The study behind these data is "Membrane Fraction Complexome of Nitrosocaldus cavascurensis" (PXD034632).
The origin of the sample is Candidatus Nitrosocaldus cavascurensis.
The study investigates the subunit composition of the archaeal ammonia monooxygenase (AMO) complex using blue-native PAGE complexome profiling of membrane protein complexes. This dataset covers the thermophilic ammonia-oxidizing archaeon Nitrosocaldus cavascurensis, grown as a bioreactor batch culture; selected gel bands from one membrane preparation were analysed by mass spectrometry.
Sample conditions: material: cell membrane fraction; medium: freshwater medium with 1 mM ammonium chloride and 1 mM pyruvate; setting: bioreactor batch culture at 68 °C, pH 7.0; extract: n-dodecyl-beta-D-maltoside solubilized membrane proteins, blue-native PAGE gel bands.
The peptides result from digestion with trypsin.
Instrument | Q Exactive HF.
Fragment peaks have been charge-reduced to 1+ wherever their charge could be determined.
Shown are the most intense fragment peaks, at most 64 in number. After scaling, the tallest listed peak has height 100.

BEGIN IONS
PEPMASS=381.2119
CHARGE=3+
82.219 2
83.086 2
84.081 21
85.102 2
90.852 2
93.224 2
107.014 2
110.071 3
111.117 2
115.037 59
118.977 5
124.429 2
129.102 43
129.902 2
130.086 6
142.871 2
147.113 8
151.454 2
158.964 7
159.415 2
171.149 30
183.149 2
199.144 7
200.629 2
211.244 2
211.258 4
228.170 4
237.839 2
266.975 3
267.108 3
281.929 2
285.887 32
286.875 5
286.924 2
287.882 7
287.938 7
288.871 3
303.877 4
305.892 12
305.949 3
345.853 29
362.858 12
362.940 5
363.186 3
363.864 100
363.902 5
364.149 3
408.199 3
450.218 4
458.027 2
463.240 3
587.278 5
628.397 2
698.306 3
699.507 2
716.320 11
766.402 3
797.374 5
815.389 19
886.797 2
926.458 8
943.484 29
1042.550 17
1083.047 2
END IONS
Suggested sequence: VVKVEHSSEK
P(correct): 99%
Modified residues: none; Elemental formula: C49H84N14O17; Intensity explained: 39%; Bond coverage: 8 of 9; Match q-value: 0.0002; From protein: Signal peptidase I (NCAV_0292, A0A2K5APB7); Stretches of unproven order: S8-E9
Identified fragments:
| m/z | ion |
|---|---|
| 147.113 | y1 |
| 363.186 | y3 |
| 450.218 | y4 |
| 587.278 | y5 |
| 716.320 | y6 |
| 815.389 | y7 |
| 408.199 | y7(2+) |
| 943.484 | y8 |
| 1042.550 | y9 |
| 199.144 | b2 |
| 129.102 | y1-H2O |
| 130.086 | y1-NH3 |
| 698.306 | y6-H2O |
| 797.374 | y7-H2O |
| 926.458 | y8-NH3 |
| 463.240 | y8-H2O(2+) |
| 171.149 | a2 |
| 84.081 | immonium K-NH3 |
| 110.071 | immonium H |